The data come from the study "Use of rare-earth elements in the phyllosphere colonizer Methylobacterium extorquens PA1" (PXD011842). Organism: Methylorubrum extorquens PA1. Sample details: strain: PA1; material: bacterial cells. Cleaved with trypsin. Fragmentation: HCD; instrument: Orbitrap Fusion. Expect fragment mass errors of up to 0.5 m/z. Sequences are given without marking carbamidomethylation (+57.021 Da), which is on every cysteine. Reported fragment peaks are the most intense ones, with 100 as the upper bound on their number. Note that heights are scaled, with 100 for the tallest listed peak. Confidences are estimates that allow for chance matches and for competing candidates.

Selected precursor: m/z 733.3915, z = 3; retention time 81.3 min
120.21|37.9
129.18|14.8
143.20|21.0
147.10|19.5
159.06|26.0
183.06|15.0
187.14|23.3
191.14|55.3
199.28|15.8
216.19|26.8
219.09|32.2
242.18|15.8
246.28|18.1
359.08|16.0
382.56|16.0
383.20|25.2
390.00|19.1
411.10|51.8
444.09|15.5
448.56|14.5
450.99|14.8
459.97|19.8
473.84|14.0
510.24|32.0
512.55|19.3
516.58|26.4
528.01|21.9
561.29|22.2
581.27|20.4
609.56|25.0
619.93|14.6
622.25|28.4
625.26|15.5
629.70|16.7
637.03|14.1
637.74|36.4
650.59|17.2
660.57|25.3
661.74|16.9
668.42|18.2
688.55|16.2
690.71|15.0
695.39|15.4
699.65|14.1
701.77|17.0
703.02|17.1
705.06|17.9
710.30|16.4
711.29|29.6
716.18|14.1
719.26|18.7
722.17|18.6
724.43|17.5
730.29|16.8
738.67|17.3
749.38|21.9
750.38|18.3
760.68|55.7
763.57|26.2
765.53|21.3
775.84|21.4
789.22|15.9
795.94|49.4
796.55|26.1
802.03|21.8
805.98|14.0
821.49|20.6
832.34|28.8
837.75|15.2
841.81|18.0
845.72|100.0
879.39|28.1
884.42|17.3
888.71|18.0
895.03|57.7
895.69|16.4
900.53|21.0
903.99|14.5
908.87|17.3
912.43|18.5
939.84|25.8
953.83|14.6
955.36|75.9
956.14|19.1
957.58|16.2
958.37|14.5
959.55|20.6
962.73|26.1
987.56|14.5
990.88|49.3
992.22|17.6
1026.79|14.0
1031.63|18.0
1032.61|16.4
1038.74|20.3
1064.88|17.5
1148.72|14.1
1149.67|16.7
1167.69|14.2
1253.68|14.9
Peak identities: 147.10: y1 +K | 763.57: y6 | 900.53: y7 +H | 1031.63: y8 +M | 955.36: y16^2+ | 990.88: y17^2+ +A | 219.09: b2 +AF | 444.09: b5 +APG | 957.58: b9 | 528.01: b10^2+ +P | 1167.69: b11 +L | 1026.79: b18^2+ | 191.14: a2 | 120.21: imm. F | 159.06: imm. W
Suggested sequence: AFAPGRLPFPLMHIDTTWK - very strong
Mods: none | Elemental formula: C105H156N26O24S | Calculated monoisotopic mass: 2197.1507 Da | Mass error: +0.9 ppm | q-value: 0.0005 | Species: Methylorubrum extorquens | Measured neutral mass: 2197.153 Da | Order not fixed by the main ion series: A1-F2, P4-G5, R6-F9, I14-W18